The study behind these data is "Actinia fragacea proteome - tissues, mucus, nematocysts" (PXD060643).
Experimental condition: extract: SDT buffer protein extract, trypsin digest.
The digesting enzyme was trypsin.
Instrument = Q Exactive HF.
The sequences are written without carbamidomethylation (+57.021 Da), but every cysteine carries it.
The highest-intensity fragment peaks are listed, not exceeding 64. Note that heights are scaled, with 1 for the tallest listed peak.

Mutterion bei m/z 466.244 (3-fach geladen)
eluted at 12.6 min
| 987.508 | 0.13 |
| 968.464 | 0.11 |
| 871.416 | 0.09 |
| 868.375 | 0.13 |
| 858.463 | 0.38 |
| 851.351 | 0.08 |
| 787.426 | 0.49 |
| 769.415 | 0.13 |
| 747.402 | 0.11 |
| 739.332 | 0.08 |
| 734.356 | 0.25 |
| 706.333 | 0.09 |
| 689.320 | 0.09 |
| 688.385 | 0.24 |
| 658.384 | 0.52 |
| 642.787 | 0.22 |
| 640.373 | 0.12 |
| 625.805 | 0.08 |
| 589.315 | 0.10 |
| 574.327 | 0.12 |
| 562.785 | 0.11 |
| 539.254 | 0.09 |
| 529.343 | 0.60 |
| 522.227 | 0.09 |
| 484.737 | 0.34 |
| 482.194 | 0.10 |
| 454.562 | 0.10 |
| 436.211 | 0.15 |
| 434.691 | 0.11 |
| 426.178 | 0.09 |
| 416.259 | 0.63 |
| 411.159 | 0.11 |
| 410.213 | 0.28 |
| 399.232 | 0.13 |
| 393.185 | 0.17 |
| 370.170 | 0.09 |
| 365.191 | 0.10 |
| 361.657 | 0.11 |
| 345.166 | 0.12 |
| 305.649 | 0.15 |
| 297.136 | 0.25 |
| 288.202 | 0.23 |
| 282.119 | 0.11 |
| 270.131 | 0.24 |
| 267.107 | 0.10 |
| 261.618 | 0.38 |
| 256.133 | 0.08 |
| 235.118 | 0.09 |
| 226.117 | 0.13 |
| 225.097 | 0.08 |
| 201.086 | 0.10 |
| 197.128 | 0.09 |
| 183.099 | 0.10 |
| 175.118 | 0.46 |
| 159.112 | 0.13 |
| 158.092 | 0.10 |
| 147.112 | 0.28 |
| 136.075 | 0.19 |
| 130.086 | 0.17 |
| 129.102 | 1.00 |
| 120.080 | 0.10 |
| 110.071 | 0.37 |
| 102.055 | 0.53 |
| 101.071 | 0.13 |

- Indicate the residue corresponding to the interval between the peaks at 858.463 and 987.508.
  Gap of 129.045 observed, consistent with residue mass 129.043 for glutamate (E).

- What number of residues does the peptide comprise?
  12 residues.

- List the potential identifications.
  - KGSHEAEEIQIR | 99%

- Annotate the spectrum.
  175.12 (y1 +R) | 288.20 (y2 +I) | 416.26 (y3 +Q) | 529.34 (y4 +I) | 658.38 (y5 +E) | 787.43 (y6 +E) | 858.46 (y7 +A) | 987.51 (y8 +E) | 562.79 (y9++ +H) | 410.21 (b4) | 539.25 (b5 +E) | 270.13 (b5++) | 305.65 (b6++ +A) | 739.33 (b7 +E) | 370.17 (b7++) | 868.38 (b8 +E) | 434.69 (b8++) | 158.09 (y1-NH3) | 399.23 (y3-NH3) | 640.37 (y5-H2O) | 769.42 (y6-H2O) | 625.81 (y11-H2O++) | 393.19 (b4-NH3) | 522.23 (b5-NH3) | 261.62 (b5-NH3++) | 297.14 (b6-NH3++) | 361.66 (b7-NH3++) | 851.35 (b8-NH3) | 426.18 (b8-NH3++) | 201.09 (internal EA) | 225.10 (internal SH) | 267.11 (internal HE) | 282.12 (internal GSH) | 411.16 (internal GSHE) | 101.07 (imm Q) | 102.06 (imm E) | 110.07 (imm H)

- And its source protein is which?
  Trifunctional enzyme subunit alpha, mitochondrial (LOC116304116, A0A6P8ITU5, Actinia tenebrosa), residues 672 to 683.

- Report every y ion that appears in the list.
  y1, y2, y3, y4, y5, y6, y7, y8 and y9.

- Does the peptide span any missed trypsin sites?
  1, on the C-terminal side of K1.